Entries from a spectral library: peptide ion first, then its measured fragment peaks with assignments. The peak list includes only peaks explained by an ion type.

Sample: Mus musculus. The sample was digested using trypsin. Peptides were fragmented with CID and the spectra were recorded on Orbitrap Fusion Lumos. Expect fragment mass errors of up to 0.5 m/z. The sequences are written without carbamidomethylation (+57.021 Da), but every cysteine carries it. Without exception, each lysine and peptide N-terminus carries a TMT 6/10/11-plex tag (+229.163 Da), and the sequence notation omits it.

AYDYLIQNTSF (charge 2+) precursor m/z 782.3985
m=468.25 i=6 y(4)
m=596.26 i=18 y(5)
m=709.19 i=10 y(6)
m=742.41 i=9 b(4)
m=743.58 i=5 b(4) M+1
m=773.51 i=100 prec-H2O(2+)
m=855.29 i=14 b(5)
m=968.49 i=45 b(6)
m=969.55 i=6 b(6) M+1
m=1096.49 i=20 b(7)
m=1210.70 i=6 b(8)
Chance of being right: 0.99

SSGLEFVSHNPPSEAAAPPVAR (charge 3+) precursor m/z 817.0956
m=539.32 i=19 y(5)
m=578.26 i=14 b(9)-H2O(2+)
m=581.81 i=65 y(12)(2+)
m=587.34 i=12 b(9)(2+)
m=610.34 i=6 y(6)
m=630.33 i=13 y(13)-NH3(2+) or y(13)-H2O(2+)
m=635.43 i=9 b(10)-H2O(2+)
m=644.36 i=100 b(10)(2+)
m=681.39 i=8 y(7)
m=692.81 i=10 b(11)(2+)
m=703.38 i=12 b(5)
m=707.33 i=6 y(14)(2+)
m=752.35 i=8 y(8)
m=784.97 i=4 b(13)(2+)
m=849.34 i=4 b(14)(2+)
m=850.35 i=8 b(6)
m=873.85 i=4 y(17)(2+)
m=920.45 i=10 b(16)(2+)
m=949.54 i=17 b(7)
m=955.96 i=21 b(17)(2+)
m=968.45 i=3 y(10)
m=1036.46 i=18 b(8)
m=1037.50 i=4 b(8) M+1
m=1065.53 i=16 y(11)
m=1066.98 i=2 y(21)(2+)
m=1144.61 i=3 y(12)-H2O
m=1162.73 i=90 y(12)
m=1173.66 i=7 b(9)
m=1276.68 i=13 y(13)
m=1287.69 i=26 b(10)
Chance of being right: 0.99

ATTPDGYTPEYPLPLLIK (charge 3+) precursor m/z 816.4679
m=376.23 i=38 y(1)
m=489.34 i=34 y(2)
m=511.95 i=25 y(7)(2+)
m=602.52 i=31 y(3)
m=706.73 i=100 y(10)(2+)
m=753.04 i=21 b(12)-H2O(2+)
m=757.34 i=17 y(11)(2+)
m=867.36 i=17 b(14)(2+) or y(13)(2+)
m=924.35 i=32 y(14)(2+)
m=980.12 i=16 b(16)(2+)
m=1022.60 i=35 y(7)
m=1023.51 i=63 y(16)(2+)
m=1036.40 i=57 b(8)
Chance of being right: 0.99